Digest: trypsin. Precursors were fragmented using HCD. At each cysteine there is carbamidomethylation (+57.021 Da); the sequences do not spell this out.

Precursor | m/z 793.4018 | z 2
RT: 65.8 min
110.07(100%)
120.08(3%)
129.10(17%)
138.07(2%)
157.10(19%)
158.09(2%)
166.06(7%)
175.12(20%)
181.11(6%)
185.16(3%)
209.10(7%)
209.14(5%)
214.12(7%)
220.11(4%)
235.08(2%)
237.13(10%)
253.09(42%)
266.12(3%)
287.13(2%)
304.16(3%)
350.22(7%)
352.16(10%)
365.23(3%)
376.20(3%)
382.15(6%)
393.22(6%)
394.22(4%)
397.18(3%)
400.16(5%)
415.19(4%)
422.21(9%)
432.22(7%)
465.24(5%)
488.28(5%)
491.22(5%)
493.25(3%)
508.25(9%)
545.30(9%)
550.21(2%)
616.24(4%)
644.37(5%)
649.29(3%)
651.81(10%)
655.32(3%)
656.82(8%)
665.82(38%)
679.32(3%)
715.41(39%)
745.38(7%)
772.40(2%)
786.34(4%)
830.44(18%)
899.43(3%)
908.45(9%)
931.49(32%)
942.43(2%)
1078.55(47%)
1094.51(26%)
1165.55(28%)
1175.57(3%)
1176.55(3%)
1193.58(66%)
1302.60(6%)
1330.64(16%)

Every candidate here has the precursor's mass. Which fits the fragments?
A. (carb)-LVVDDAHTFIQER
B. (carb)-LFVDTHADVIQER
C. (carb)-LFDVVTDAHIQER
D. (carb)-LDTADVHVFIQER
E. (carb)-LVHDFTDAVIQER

(carb)-LVHDFTDAVIQER, option E. Match counts for b and y ions: 7 for A, 8 for B, 5 for C, 5 for D and 17 for E.

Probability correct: 99%
Explained peaks: immonium H 110.07; immonium F 120.08; a1 129.10; b1 157.10; y1-NH3 158.09; y1 175.12; int. VH-CO 209.14; int. VH 237.13; int. HD 253.09; y2-NH3 287.13; y2 304.16; int. VHD 352.16; a3 365.23; b3 393.22; int. HDF 400.16; y3-NH3 415.19; y3 432.22; b4 508.25; y4 545.30; y5 644.37; b5 655.32; y11-H2O++ 656.82; y11++ 665.82; y6 715.41; y7 830.44; y8 931.49; b8 942.43; y9 1078.55; y10-H2O 1175.57; y10-NH3 1176.55; y10 1193.58; y11 1330.64